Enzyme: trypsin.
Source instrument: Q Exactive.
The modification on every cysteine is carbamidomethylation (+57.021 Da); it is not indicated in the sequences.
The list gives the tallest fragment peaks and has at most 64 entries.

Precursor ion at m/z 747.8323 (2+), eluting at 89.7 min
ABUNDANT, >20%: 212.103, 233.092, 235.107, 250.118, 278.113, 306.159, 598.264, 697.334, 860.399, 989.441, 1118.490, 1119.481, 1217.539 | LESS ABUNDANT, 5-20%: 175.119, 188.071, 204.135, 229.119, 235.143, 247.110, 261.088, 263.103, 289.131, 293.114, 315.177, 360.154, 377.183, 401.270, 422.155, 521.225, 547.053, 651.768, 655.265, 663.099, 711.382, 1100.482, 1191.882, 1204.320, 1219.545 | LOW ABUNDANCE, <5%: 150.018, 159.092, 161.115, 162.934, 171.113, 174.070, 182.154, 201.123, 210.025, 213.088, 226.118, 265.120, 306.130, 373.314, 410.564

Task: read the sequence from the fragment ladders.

Since the precursor at m/z 747.8323 has charge 2+, its neutral mass is 1493.650 Da.

We read the y series from the C-terminus, starting from water plus a proton (19.018):
y1 175.119: +156.101 = R
y2 306.159: +131.040 = M
y4 598.264: +292.105 = maybe E + Y; order not shown
y5 697.334: +99.070 = V
y6 860.399: +163.065 = Y
y7 989.441: +129.042 = E
y8 1118.490: +129.049 = E
y9 1217.539: +99.049 = V
Delta (MH+ - last y): 277.12 = maybe N + Y; order not shown

b fragments, read from the N-terminus, starting with one proton (1.007):
b2 278.113: +277.106 = maybe N + Y; order not shown
b3 377.183: +99.070 = V

Reading, N- to C-terminus: (277.106 Da)VEEYV(292.105 Da)MR (unresolved stretches are given as masses).

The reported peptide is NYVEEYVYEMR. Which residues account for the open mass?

277.106 Da is NY, whose residues add up to 277.106.
292.105 Da is YE, whose residues add up to 292.106.
Its calculated mass is 1493.650 Da, and the precursor gives 1493.650.

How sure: 99%
Fragment assignments: {"175.119": "y1", "201.123": "int(VE-CO)", "229.119": "int(VE)", "250.118": "a2", "261.088": "b2-NH3", "265.120": "int(EY-CO)", "278.113": "b2", "289.131": "y2-NH3", "293.114": "int(EY)", "306.159": "y2", "360.154": "b3-NH3", "377.183": "b3", "422.155": "int(EEY)", "521.225": "int(YVEE)", "598.264": "y4", "697.334": "y5", "860.399": "y6", "989.441": "y7", "1100.482": "y8-H2O", "1118.490": "y8", "1217.539": "y9"}